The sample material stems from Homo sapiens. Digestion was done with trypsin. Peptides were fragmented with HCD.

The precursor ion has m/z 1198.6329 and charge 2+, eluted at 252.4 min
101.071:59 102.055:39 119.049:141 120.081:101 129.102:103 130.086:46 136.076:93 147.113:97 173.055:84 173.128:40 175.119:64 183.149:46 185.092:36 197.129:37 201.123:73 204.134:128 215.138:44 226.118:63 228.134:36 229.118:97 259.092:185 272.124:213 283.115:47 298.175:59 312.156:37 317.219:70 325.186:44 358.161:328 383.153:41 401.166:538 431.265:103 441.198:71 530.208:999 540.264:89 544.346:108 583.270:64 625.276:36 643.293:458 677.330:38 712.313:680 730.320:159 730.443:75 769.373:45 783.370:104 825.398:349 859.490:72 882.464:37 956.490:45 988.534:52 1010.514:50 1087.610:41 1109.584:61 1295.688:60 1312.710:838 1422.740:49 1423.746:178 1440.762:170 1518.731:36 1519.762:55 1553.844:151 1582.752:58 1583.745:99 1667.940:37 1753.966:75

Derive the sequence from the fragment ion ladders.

A precursor at m/z 1198.6329 with charge 2+ means a neutral mass of 2395.251 Da.

The y series is read from the C-terminus and starts from water plus a proton (19.018):
y1 147.113: +128.095 = K
y2 204.134: +57.021 = G
y3 317.219: +113.085 = L/I
y4 431.265: +114.046 = N
y5 544.346: +113.081 = L/I
y 730.443: +186.097 = a gap, perhaps W, or S + V
y 859.490: +129.047 = E
y 988.534: +129.044 = E
y 1087.610: +99.076 = V
y 1312.710: +225.100 = a gap, perhaps P + Q
y 1440.762: +128.052 = Q
y 1553.844: +113.082 = L/I
y 1753.966: +200.122 = a gap, perhaps L/I + S, or T + V
Taking the last y ion from MH+ leaves 642.29 = a gap (residues unknown)

Take a proton (1.007) as the start and read the b series from the N-terminus:
b 173.055: +172.048 = a gap, perhaps D + G
b 272.124: +99.069 = V
b 401.166: +129.042 = E
b 530.208: +129.042 = E
b 643.293: +113.085 = L/I
b 730.320: +87.027 = S
b 956.490: +226.170 = maybe L/I + L/I

Joining the ladders at b 730.320 and y 1553.844: 113.10 = L/I

What the steps support is (172.048 Da)VEELSLLQ(225.100 Da)VEE(186.097 Da)LNLGK; they leave the rest open. I and L are not distinguished.

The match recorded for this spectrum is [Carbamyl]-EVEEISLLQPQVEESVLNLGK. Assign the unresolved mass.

172.048: [Carbamyl]-E, 172.048 by calculation
225.100: PQ, 225.111 by calculation
186.097: SV, 186.100 by calculation
The whole peptide comes to 2395.248 Da, against 2395.251 measured.

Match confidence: near certain
Peaks accounted for: b4 530.208, y12 1312.710, b6-H2O 712.313, b3 401.166, b5 643.293, b7-H2O 825.398, VEE internal 358.161, b2 272.124, EE internal 259.092, y13-NH3 1423.746, y13 1440.762, b6 730.320, y14 1553.844, y2 204.134, y5 544.346, y1-H2O 129.102, y4 431.265, VE internal 229.118, y1 147.113, b1 173.055, y16 1753.966, y7 730.443, IS internal 201.123, y8 859.490, y3 317.219, PQVEE internal 583.270, QP internal 226.118, y12-NH3 1295.688, imm(Q) 101.071, b13-H2O 1519.762, y9 988.534, y13-H2O 1422.740, y1-NH3 130.086, b8 956.490, PQV internal 325.186, b3-H2O 383.153, y10 1087.610, IS-CO internal 173.128, imm(E) 102.055, b5-H2O 625.276, QV internal 228.134